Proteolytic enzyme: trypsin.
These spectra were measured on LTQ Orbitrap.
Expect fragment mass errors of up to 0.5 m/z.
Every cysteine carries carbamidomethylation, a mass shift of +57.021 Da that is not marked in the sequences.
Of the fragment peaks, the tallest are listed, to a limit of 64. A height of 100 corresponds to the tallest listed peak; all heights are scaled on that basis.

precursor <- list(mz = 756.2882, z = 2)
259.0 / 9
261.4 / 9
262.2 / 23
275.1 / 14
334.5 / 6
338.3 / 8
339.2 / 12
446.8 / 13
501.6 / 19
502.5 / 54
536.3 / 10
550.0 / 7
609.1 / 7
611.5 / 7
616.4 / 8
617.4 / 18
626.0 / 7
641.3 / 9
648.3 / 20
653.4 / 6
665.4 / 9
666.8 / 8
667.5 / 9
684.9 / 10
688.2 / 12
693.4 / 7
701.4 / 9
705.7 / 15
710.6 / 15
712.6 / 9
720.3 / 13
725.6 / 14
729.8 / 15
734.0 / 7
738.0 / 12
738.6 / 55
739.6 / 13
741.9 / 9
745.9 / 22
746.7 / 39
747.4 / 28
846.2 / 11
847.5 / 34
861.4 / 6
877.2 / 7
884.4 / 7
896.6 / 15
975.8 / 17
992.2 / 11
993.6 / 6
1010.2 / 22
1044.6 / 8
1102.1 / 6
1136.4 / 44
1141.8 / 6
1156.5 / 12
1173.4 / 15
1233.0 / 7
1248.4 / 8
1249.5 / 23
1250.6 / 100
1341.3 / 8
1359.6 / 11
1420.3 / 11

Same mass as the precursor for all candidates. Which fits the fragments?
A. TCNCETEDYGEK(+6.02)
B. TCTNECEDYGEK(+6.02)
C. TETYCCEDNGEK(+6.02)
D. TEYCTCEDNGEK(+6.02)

The answer is TCNCETEDYGEK(+6.02), option A. In terms of matched b and y ions, the counts are 15 for A, 11 for B, 5 for C and 5 for D.

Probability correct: 99%
Fragment matches: [(262.2, "b2"), (339.2, "y3"), (502.5, "y4"), (536.3, "b4"), (617.4, "y5"), (626.0, "y10²⁺"), (648.3, "b5-NH3"), (665.4, "b5"), (847.5, "y7"), (877.2, "b7-H2O"), (1010.2, "b8"), (1136.4, "y9"), (1156.5, "b9-NH3"), (1173.4, "b9"), (1250.6, "y10"), (1359.6, "b11")]